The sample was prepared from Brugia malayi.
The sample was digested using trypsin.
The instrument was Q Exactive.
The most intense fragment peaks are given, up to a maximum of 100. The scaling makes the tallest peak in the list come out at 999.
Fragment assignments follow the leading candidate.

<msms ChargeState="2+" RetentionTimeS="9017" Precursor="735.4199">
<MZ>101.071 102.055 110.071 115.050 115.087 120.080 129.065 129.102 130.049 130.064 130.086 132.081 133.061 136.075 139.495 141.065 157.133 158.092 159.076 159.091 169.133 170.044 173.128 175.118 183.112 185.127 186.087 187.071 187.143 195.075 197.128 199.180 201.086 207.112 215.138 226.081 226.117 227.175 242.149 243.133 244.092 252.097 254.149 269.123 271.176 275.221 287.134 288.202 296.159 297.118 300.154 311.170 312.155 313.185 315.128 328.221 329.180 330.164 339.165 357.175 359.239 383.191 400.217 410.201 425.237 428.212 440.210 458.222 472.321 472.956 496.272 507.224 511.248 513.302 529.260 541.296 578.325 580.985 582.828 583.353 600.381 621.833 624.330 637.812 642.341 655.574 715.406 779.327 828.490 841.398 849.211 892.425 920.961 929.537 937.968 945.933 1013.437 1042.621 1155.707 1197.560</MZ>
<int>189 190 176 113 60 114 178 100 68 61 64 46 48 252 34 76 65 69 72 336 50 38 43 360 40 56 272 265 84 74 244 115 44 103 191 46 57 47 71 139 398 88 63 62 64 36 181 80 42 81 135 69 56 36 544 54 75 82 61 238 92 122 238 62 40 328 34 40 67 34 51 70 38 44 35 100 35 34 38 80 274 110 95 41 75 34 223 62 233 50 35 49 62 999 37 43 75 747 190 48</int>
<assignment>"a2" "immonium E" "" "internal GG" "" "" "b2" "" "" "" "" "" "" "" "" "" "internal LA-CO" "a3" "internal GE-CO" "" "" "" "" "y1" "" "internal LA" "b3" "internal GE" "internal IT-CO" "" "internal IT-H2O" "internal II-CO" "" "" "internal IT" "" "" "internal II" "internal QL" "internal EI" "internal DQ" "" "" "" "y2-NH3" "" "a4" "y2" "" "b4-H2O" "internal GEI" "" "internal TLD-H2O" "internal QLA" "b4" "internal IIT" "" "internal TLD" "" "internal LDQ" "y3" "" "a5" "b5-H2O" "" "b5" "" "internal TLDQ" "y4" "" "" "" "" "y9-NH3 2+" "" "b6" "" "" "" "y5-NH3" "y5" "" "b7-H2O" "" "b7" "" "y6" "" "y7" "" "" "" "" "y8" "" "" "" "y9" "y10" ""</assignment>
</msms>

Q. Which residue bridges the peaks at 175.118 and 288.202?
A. That is a gap of 113.084, so it matches leucine or isoleucine (L/I) (residue mass 113.084).

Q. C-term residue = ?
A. Arginine, symbol R.

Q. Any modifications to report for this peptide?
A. No, none.

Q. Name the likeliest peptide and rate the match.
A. AGGEIITLDQLALR
Probability correct: 0.99
Also possible: none found

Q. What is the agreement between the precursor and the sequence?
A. The calculated m/z comes out at 735.4197, for an error of +0.2 ppm.

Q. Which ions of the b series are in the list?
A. b2, b3, b4, b5, b6 and b7.

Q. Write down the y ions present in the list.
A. y1, y2, y3, y4, y5, y6, y7, y8, y9 and y10.

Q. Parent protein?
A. Large ribosomal subunit protein eL18 (Bma-rpl-18, A0A1I9G167), residues 164 to 177.